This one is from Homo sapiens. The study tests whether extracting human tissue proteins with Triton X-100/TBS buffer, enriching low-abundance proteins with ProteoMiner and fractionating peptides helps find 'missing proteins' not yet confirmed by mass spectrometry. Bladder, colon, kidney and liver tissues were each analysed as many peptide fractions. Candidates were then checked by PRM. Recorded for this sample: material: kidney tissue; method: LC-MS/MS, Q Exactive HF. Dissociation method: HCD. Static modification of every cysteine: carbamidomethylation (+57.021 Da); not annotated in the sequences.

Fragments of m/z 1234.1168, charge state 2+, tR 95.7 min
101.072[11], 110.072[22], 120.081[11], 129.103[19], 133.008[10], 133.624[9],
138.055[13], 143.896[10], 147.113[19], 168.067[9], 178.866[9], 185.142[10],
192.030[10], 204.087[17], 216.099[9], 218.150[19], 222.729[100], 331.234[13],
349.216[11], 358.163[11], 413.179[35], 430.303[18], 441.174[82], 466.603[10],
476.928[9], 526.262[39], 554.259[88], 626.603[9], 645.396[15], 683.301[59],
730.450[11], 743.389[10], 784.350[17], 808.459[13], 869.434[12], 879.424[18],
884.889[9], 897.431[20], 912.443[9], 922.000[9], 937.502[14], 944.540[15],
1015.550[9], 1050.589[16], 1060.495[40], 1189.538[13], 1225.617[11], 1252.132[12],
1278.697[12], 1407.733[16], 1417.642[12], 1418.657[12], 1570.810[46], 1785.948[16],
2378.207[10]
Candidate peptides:
* TSDHIETLYELDIEYSQVLAK | high, 99%
PTMs: none
Formula: C110H171N25O39
Explained intensity: 67%
Bond coverage: 15 of 20
Protein: Ferrochelatase, mitochondrial (FECH, P22830)
Protein's organism: Homo sapiens
Peak identities: 101.072 imm(Q), 110.072 imm(H), 129.103 y(1)-18, 147.113 y(1), 216.099 int SQ, 218.150 y(2), 331.234 y(3), 358.163 int ELD, 413.179 a(4), 430.303 y(4), 441.174 b(4), 526.262 a(5), 554.259 b(5), 645.396 y(6), 683.301 b(6), 784.350 b(7), 808.459 y(7), 869.434 a(8), 879.424 b(8)-18, 897.431 b(8), 937.502 y(8), 1050.589 y(9), 1060.495 b(9), 1189.538 b(10), 1225.617 precursor-17^2, 1278.697 y(11), 1407.733 y(12), 1417.642 b(12), 1418.657 b(12) iso1, 1570.810 y(13)